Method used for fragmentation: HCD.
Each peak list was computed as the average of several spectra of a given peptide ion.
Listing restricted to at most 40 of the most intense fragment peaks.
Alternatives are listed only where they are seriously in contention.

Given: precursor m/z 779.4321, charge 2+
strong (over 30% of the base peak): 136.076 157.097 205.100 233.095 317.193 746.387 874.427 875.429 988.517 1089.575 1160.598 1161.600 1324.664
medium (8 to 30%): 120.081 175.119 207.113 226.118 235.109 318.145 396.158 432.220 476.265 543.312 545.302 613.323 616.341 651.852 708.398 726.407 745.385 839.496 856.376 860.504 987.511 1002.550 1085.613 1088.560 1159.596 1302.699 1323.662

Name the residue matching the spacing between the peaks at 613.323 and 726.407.
A residue mass of 113.084, that of leucine or isoleucine (L/I), matches the observed gap of 113.084.

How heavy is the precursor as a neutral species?
Take the m/z, subtract 1.00728, multiply what remains by 2, and you get 1556.850 Da.

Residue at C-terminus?
R (arginine).

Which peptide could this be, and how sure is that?
1. AALGGVSYIIHGLMR - confident, 99%

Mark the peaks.
136.076 -> Imm-Y | 175.119 -> y1 | 476.265 -> y4 | 545.302 -> y9(2+) | 613.323 -> y5 | 651.852 -> y12(2+) | 708.398 -> y13(2+) | 726.407 -> y6 | 839.496 -> y7 | 1002.550 -> y8 | 1302.699 -> y12

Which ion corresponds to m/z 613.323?
The peak at m/z 613.323 belongs to y5, i.e. the last 5 residues (HGLMR), charge 1+.

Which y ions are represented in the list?
y1, y4, y5, y6, y7, y8, y9, y12 and y13.